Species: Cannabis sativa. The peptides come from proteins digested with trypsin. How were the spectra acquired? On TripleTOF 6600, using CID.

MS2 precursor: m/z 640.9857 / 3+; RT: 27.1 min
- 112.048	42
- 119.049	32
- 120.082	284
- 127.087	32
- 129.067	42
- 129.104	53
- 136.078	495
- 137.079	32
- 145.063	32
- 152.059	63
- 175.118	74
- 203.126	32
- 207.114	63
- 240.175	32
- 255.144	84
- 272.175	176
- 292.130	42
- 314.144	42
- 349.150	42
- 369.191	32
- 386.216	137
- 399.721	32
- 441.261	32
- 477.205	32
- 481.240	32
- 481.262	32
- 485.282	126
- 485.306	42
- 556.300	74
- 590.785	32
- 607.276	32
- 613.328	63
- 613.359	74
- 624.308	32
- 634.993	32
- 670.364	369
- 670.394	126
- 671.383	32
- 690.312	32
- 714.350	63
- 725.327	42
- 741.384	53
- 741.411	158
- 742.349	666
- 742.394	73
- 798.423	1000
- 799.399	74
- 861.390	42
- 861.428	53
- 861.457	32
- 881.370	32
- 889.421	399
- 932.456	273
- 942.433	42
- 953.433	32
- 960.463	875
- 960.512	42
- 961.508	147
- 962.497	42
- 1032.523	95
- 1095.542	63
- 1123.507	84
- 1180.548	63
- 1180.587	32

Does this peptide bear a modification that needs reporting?
Negative.

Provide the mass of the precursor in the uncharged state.
Neutral mass = 3 × (m/z − 1.00728) = 1919.935 Da.

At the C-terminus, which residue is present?
Arginine (R)

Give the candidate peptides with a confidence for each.
RVNADGEFAYGAGQVNPR
Confidence: almost certain

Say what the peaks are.
175.118: y1, 272.175: y2, 386.216: y3, 485.282: y4, 670.364: y6, 741.411: y7, 798.423: y8, 399.721: y8(2+), 481.240: y9(2+), 1032.523: y10, 441.261: b4, 742.349: b7, 889.421: b8, 960.463: b9, 1123.507: b10, 1180.548: b11, 255.144: y2-NH3, 369.191: y3-NH3, 725.327: b7-NH3, 942.433: b9-H2O, 714.350: a7, 861.428: a8, 932.456: a9, 129.067: internal GA, 292.130: internal AYG, 349.150: internal YGAG, 120.082: imm F, 136.078: imm Y

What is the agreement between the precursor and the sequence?
The m/z calculates to 640.9819, so the error is +6.0 ppm.

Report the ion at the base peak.
The peak at m/z 798.423 is y8: the last 8 residues (GAGQVNPR), charge 1+.